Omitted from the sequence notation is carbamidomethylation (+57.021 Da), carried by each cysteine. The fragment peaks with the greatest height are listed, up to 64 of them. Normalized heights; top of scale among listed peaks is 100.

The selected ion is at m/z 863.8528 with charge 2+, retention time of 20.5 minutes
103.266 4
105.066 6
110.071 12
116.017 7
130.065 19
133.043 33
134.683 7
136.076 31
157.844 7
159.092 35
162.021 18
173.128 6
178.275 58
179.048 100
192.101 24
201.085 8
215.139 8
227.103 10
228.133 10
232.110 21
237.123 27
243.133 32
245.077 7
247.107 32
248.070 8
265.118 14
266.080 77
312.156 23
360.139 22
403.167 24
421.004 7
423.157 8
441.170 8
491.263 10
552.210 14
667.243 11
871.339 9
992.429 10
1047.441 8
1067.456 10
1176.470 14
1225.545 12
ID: YTVQDESHSEWVSC (90%)
Molecular formula: C73H103N19O28S; Backbone bonds with an ion: 5 of 13; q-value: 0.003; Protein: Small ribosomal subunit protein RACK1 (RACK1, P63244); Protein positions: 140-153; Taxon: Homo sapiens; Termini: one end was not made by the enzyme; Order not shown by the fragments: Y1-T2, V3-S9, W11-V12
Matched peaks:
- 110.071: imm(H)
- 133.043: imm(C(cam))
- 136.076: imm(Y)
- 159.092: imm(W)
- 179.048: y(1)+
- 228.133: internal VQ
- 237.123: a(2)+
- 245.077: internal DE
- 247.107: b(2)-H2O+
- 248.070: y(2)-H2O+
- 265.118: b(2)+
- 266.080: y(2)+
- 441.170: internal ESHS
- 1047.441: b(9)+
- 1176.470: b(10)+

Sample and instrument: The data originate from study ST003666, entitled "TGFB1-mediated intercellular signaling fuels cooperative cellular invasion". Sample organism: Homo sapiens. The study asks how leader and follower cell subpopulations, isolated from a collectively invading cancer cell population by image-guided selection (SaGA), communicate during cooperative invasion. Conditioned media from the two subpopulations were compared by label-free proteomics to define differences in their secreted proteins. Sample details: material: conditioned medium; strain: leader subpopulation. For digestion, trypsin was used. Acquisition: HCD on Thermo Orbitrap Fusion Lumos Tribrid.